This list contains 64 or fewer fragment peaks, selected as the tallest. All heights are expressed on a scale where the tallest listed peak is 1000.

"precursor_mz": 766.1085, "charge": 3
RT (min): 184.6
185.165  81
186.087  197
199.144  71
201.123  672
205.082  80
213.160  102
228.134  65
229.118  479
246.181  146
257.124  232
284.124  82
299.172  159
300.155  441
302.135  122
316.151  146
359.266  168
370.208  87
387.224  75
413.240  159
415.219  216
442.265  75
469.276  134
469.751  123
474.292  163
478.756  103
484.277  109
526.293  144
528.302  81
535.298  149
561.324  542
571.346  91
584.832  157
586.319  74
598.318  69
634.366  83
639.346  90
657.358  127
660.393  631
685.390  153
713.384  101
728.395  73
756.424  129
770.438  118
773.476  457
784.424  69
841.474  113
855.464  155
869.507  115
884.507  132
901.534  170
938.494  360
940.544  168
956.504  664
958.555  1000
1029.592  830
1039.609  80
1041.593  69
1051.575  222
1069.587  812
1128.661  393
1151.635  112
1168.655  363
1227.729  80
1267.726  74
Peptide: DIALANKETLVVAGQLVSDLVK
Probability: 0.99
Not ruled out: none in contention
Theoretical neutral mass: 2295.3050 Da
Matched intensity: 88%
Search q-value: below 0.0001
Protein match: 1-deoxy-D-xylulose 5-phosphate reductoisomerase (dxr, Q8KG43)
Precursor neutral mass: 2295.304 Da
Residues whose order the peaks leave open: D1-I2, K7-E8, V21-K22
Explained peaks: 958.555 is y(9)+, 1029.592 is y(10)+, 1069.587 is b(10)+, 201.123 is a(2)+, 956.504 is b(9)+, 660.393 is y(6)+, 561.324 is y(5)+, 229.118 is b(2)+, 773.476 is y(7)+, 300.155 is b(3)+, 1128.661 is y(11)+, 1168.655 is b(11)+, 938.494 is b(9)-H2O+, 257.124 is int AGQ, 1051.575 is b(10)-H2O+, 415.219 is int LVSD, 186.087 is int AN, 901.534 is y(8)+, 359.266 is y(3)+, 940.544 is y(9)-H2O+, 474.292 is y(4)+, 299.172 is int LAN, 413.240 is b(4)+, 584.832 is b(11)++, 855.464 is b(8)+, 535.298 is b(10)++, 316.151 is int SDL, 246.181 is y(2)+, 526.293 is b(10)-H2O++, 884.507 is y(8)-NH3+, 469.751 is b(9)-H2O++, 302.135 is int VSD, 1151.635 is b(11)-NH3+, 484.277 is b(5)+, 478.756 is b(9)++, 213.160 is int LV, 370.208 is int ALAN, 634.366 is b(12)++, 284.124 is int VSD-H2O, 185.165 is int LV-CO, 1227.729 is y(12)+, 442.265 is y(8)-H2O++, 1267.726 is b(12)+, 199.144 is int VV, 1041.593 is a(10)+, 598.318 is b(6)+, 228.134 is int VAG

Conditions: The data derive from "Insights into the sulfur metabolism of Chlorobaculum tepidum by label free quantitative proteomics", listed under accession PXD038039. Sample: Chlorobaculum tepidum TLS. Recorded for this sample: material: whole cell lysate; time: 40 hours post incubation. Proteolysis was carried out with trypsin. Fragmented using HCD.